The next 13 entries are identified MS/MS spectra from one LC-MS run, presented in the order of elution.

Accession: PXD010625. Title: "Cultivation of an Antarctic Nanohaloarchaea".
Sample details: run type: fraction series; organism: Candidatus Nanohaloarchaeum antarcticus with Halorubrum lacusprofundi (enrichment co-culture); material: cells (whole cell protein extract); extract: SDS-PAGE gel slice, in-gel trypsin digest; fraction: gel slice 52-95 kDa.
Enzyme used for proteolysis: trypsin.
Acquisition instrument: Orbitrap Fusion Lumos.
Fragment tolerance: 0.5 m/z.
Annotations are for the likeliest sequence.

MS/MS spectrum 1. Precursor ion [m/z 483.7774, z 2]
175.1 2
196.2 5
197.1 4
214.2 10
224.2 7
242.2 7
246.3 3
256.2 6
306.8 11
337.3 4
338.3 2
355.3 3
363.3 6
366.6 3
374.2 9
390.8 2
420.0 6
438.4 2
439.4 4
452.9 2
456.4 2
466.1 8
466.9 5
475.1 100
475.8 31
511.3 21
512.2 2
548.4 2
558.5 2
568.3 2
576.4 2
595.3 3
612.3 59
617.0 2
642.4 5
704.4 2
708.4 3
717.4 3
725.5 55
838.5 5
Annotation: 175.1 -> y1, 246.3 -> y2, 374.2 -> y3, 511.3 -> y4, 256.2 -> y4(2+), 612.3 -> y5, 306.8 -> y5(2+), 725.5 -> y6, 363.3 -> y6(2+), 838.5 -> y7, 420.0 -> y7(2+), 242.2 -> b2, 355.3 -> b3, 456.4 -> b4, 595.3 -> y5-NH3, 708.4 -> y6-NH3, 224.2 -> b2-H2O, 337.3 -> b3-H2O, 439.4 -> b4-NH3, 576.4 -> b5-NH3, 214.2 -> a2, 475.1 -> precursor-H2O(2+), 512.2 -> y4 M+1
Possible peptides:
- QLITHQAR [99%]
Calculated mass: 965.5407 Da; Explained intensity: 80%

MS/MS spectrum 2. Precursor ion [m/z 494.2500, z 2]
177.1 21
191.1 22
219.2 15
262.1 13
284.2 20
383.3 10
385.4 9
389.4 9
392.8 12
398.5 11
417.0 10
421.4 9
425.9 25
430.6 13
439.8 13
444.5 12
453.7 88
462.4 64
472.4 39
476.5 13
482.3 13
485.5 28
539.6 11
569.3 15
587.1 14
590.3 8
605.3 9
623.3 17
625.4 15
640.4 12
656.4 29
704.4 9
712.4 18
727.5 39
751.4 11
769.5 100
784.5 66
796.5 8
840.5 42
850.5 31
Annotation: 284.2 -> y2, 383.3 -> y3, 625.4 -> y5, 712.4 -> y6, 769.5 -> y7, 385.4 -> y7(2+), 840.5 -> y8, 219.2 -> b2, 605.3 -> b6, 704.4 -> b7, 751.4 -> y7-H2O, 191.1 -> a2, 485.5 -> precursor-H2O(2+)
Possible peptides:
- M(ox)AGSELVHK [99%]
Calculated mass: 986.4855 Da; Explained intensity: 34%

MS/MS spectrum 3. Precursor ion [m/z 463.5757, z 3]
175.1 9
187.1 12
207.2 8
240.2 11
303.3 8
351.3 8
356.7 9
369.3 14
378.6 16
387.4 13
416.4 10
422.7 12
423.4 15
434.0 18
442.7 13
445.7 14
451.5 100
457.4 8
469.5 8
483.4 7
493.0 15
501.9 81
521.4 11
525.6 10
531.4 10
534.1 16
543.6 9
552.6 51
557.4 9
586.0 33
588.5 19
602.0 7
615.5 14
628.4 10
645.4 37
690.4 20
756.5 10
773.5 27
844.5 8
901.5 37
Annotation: 175.1 -> y1, 303.3 -> y2, 416.4 -> y3, 531.4 -> y4, 645.4 -> y5, 773.5 -> y6, 387.4 -> y6(2+), 844.5 -> y7, 422.7 -> y7(2+), 901.5 -> y8, 451.5 -> y8(2+), 501.9 -> y9(2+), 552.6 -> y10(2+), 602.0 -> y11(2+), 187.1 -> b2, 628.4 -> y5-NH3, 756.5 -> y6-NH3, 493.0 -> y9-H2O(2+)
Possible peptides:
- EGVTTGAQNDIKR [99%]
Calculated mass: 1387.7056 Da; Explained intensity: 61%

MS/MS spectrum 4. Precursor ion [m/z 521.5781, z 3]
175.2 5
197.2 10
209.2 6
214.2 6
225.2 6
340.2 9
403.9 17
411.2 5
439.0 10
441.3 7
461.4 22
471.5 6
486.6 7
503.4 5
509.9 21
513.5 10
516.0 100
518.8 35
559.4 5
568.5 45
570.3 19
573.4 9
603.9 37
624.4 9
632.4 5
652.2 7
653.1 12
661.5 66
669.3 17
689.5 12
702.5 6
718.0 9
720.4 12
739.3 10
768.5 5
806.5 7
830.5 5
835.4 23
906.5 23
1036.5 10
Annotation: 175.2 -> y1, 441.3 -> y3, 570.3 -> y4, 669.3 -> y5, 806.5 -> y6, 403.9 -> y6(2+), 461.4 -> y7(2+), 1036.5 -> y8, 518.8 -> y8(2+), 568.5 -> y9(2+), 603.9 -> y10(2+), 661.5 -> y11(2+), 718.0 -> y12(2+), 509.9 -> y8-H2O(2+), 559.4 -> y9-H2O(2+), 225.2 -> b2-NH3, 411.2 -> b4-NH3, 624.4 -> b6-H2O, 739.3 -> b7-H2O, 439.0 -> b8-H2O(2+), 214.2 -> a2, 340.2 -> b3-NH3 or y8-H2O(3+), 516.0 -> precursor-H2O(3+)
Possible peptides:
- QLDAVDDHVEHER [99%]
Calculated mass: 1561.7121 Da; Explained intensity: 75%

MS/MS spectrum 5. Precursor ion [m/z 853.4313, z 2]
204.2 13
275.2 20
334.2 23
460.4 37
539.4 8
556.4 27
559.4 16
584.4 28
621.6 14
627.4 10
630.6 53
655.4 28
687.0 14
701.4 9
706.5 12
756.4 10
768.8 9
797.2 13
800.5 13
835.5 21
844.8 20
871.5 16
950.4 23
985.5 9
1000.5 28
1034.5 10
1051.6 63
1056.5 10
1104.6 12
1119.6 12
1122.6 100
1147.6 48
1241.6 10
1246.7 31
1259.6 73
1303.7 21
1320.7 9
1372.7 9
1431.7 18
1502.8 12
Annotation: 204.2 -> y2, 275.2 -> y3, 460.4 -> y5, 559.4 -> y6, 706.5 -> y7, 835.5 -> y8, 950.4 -> y9, 1051.6 -> y10, 1122.6 -> y11, 1259.6 -> y12, 630.6 -> y12(2+), 1372.7 -> y13, 687.0 -> y13(2+), 768.8 -> y14(2+), 797.2 -> y15(2+), 334.2 -> b3, 584.4 -> b5, 655.4 -> b6, 756.4 -> b7, 871.5 -> b8, 1000.5 -> b9, 1147.6 -> b10, 1246.7 -> b11, 1303.7 -> b12, 1431.7 -> b13, 1502.8 -> b14, 1034.5 -> y10-NH3, 1104.6 -> y11-H2O, 1241.6 -> y12-H2O, 621.6 -> y12-H2O(2+), 556.4 -> a5, 627.4 -> a6, 1119.6 -> a10, 844.8 -> precursor-H2O(2+)
Possible peptides:
- LGYLHATDEFVGQAGK [99%]
Calculated mass: 1704.8471 Da; Explained intensity: 94%

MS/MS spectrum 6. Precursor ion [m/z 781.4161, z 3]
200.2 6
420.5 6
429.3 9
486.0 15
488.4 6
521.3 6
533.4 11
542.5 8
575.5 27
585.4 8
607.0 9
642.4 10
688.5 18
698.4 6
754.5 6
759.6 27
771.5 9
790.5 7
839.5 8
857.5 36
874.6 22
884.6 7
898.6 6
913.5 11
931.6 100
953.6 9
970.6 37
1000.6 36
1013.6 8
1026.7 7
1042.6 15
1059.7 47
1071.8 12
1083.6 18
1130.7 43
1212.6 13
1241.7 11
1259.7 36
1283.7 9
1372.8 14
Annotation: 488.4 -> y4, 575.5 -> y5, 688.5 -> y6, 759.6 -> y7, 874.6 -> y8, 931.6 -> y9, 1059.7 -> y10, 1130.7 -> y11, 1259.7 -> y12, 1372.8 -> y13, 200.2 -> b2, 857.5 -> b8, 429.3 -> b8(2+), 970.6 -> b9, 486.0 -> b9(2+), 1083.6 -> b10, 542.5 -> b10(2+), 1212.6 -> b11, 607.0 -> b11(2+), 1283.7 -> b12, 884.6 -> b17(2+), 913.5 -> y9-H2O, 1042.6 -> y10-NH3, 1241.7 -> y12-H2O, 839.5 -> b8-H2O, 953.6 -> b9-NH3, 642.4 -> b6 or b12(2+)
Possible peptides:
- AQGEKQSQILEAQGDAISTVLR [99%]
Calculated mass: 2341.2238 Da; Explained intensity: 82%

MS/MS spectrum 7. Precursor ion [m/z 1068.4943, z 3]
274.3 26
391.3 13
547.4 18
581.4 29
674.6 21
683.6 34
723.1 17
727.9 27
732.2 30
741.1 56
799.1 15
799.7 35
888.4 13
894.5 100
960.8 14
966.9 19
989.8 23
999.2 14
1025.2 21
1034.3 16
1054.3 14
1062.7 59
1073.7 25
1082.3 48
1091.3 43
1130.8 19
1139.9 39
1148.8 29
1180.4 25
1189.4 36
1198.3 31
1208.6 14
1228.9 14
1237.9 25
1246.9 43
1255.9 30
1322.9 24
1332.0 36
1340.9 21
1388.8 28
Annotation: 547.4 -> y4, 274.3 -> y4(2+), 683.6 -> y11(2+), 741.1 -> y12(2+), 1034.3 -> y18(2+), 1091.3 -> y19(2+), 727.9 -> y19(3+), 1148.8 -> y20(2+), 1198.3 -> y21(2+), 1255.9 -> y22(2+), 1340.9 -> y24(2+), 894.5 -> y24(3+), 581.4 -> b6, 1208.6 -> b12, 1025.2 -> y18-H2O(2+), 391.3 -> b4-H2O, 1062.7 -> precursor-H2O(3+)
Possible peptides:
- (pyro)-QPVTDGLDVDNAGIETDDRGFIETDDRTR [90%]
Calculated mass: 3202.4651 Da; Explained intensity: 50%

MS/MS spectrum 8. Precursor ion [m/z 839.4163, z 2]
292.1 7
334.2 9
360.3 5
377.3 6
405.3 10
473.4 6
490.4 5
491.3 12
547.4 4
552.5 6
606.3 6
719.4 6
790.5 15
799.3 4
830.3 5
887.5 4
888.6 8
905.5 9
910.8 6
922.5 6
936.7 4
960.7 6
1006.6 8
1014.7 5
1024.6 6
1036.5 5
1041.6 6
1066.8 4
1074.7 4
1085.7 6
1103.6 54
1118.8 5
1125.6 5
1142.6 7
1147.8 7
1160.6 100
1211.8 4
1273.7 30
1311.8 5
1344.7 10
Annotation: 491.3 -> y4, 606.3 -> y5, 719.4 -> y6, 790.5 -> y7, 905.5 -> y8, 1006.6 -> y9, 1103.6 -> y10, 552.5 -> y10(2+), 1160.6 -> y11, 1273.7 -> y12, 1344.7 -> y13, 334.2 -> b3, 405.3 -> b4, 888.6 -> b9, 473.4 -> y4-H2O, 887.5 -> y8-H2O, 1085.7 -> y10-H2O, 1142.6 -> y11-H2O, 377.3 -> a4, 490.4 -> a5, 547.4 -> a6
Possible peptides:
- LGYALGPTDAIDAMNR [99%]
Calculated mass: 1676.8192 Da; Explained intensity: 77%

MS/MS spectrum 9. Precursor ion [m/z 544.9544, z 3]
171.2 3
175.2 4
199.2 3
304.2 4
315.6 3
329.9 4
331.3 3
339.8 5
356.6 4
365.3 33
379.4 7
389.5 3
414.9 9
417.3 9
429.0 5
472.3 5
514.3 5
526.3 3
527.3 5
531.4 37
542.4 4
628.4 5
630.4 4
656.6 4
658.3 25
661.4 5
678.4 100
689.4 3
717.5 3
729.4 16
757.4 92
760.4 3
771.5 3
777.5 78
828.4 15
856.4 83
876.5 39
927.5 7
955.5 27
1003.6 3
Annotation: 175.2 -> y1, 304.2 -> y2, 417.3 -> y3, 531.4 -> y4, 678.4 -> y5, 339.8 -> y5(2+), 777.5 -> y6, 389.5 -> y6(2+), 876.5 -> y7, 472.3 -> b4, 658.3 -> b5, 329.9 -> b5(2+), 757.4 -> b6, 379.4 -> b6(2+), 856.4 -> b7, 429.0 -> b7(2+), 955.5 -> b8, 514.3 -> y4-NH3, 661.4 -> y5-NH3, 760.4 -> y6-NH3, 828.4 -> a7, 729.4 -> a6 or b12(2+)
Possible peptides:
- AERDWVVVFNIER [99%]
Calculated mass: 1631.8420 Da; Explained intensity: 85%

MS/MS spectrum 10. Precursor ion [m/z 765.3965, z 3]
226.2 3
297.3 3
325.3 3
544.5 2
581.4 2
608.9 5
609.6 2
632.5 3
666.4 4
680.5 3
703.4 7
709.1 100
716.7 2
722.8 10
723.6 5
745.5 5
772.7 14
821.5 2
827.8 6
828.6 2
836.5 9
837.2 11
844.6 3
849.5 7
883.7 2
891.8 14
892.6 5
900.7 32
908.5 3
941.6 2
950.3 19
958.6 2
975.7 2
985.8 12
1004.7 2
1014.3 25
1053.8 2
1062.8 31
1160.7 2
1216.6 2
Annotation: 958.6 -> y8, 1216.6 -> y10, 608.9 -> y10(2+), 666.4 -> y11(2+), 722.8 -> y12(2+), 772.7 -> y13(2+), 836.5 -> y14(2+), 900.7 -> y15(2+), 950.3 -> y16(2+), 985.8 -> y17(2+), 1014.3 -> y18(2+), 1062.8 -> y19(2+), 709.1 -> y19(3+), 325.3 -> b4, 891.8 -> y15-H2O(2+) or y15-NH3(2+)
Possible peptides:
- GLPGAVQQVLDEEEQVREAAR [99%]
Calculated mass: 2293.1662 Da; Explained intensity: 76%

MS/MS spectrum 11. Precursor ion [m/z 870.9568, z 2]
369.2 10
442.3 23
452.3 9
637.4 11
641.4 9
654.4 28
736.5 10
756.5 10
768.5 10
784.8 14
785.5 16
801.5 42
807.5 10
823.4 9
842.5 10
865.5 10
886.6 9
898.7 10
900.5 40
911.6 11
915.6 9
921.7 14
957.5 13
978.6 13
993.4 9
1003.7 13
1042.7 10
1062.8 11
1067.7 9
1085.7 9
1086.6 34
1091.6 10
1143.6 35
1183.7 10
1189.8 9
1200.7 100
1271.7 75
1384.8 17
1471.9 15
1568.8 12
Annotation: 442.3 -> y4, 654.4 -> y6, 801.5 -> y7, 900.5 -> y8, 1086.6 -> y9, 1143.6 -> y10, 1200.7 -> y11, 1271.7 -> y12, 1384.8 -> y13, 1471.9 -> y14, 736.5 -> y14(2+), 1568.8 -> y15, 1183.7 -> y11-NH3, 452.3 -> b5-H2O, 823.4 -> b9-H2O, 637.4 -> b8-H2O or y6-NH3
Possible peptides:
- TAPSLAGGWVFPDLGPR [99%]
Calculated mass: 1739.8995 Da; Explained intensity: 65%

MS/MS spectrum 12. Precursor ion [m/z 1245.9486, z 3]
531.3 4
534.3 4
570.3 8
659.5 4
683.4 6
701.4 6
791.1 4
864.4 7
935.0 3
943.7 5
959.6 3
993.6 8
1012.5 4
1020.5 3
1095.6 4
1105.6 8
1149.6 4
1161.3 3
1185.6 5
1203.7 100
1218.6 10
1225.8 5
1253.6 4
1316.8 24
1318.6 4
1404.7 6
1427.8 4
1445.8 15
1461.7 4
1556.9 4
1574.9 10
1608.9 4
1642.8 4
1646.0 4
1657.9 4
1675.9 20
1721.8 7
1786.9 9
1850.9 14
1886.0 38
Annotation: 531.3 -> y4, 701.4 -> y6, 864.4 -> y7, 993.6 -> y8, 1203.7 -> y10, 1316.8 -> y11, 1445.8 -> y12, 1574.9 -> y13, 1675.9 -> y14, 1886.0 -> y16, 943.7 -> y16(2+), 1105.6 -> b10, 1218.6 -> b11, 1404.7 -> b13, 1461.7 -> b14, 1608.9 -> b15, 1721.8 -> b16, 1850.9 -> b17, 683.4 -> y6-H2O, 1185.6 -> y10-H2O, 1556.9 -> y13-H2O, 1657.9 -> y14-H2O
Possible peptides:
- GLDDDDAKQM(ox)IVSGFIEPITEELPIEYAVELNR [99%]
Calculated mass: 3734.8237 Da; Explained intensity: 80%

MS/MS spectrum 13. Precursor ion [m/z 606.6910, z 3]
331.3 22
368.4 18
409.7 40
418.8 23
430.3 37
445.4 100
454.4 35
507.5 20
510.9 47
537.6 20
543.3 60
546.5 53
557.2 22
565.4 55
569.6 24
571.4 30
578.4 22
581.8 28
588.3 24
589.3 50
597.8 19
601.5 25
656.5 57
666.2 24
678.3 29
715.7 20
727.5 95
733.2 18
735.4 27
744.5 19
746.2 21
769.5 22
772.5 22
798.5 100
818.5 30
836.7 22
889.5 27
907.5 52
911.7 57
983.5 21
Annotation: 331.3 -> y3, 430.3 -> y4, 543.3 -> y5, 656.5 -> y6, 727.5 -> y7, 798.5 -> y8, 911.7 -> y9, 565.4 -> b6, 678.3 -> b7, 735.4 -> b8, 368.4 -> b8(2+), 418.8 -> b9(2+), 907.5 -> b10, 454.4 -> b10(2+), 510.9 -> b11(2+), 546.5 -> b12(2+), 581.8 -> b13(2+), 744.5 -> b16(2+), 818.5 -> b9-H2O, 409.7 -> b9-H2O(2+), 445.4 -> b10-H2O(2+)
Possible peptides:
- HADAAVLGTALAALIVGVR [99%]
Calculated mass: 1817.0523 Da; Explained intensity: 68%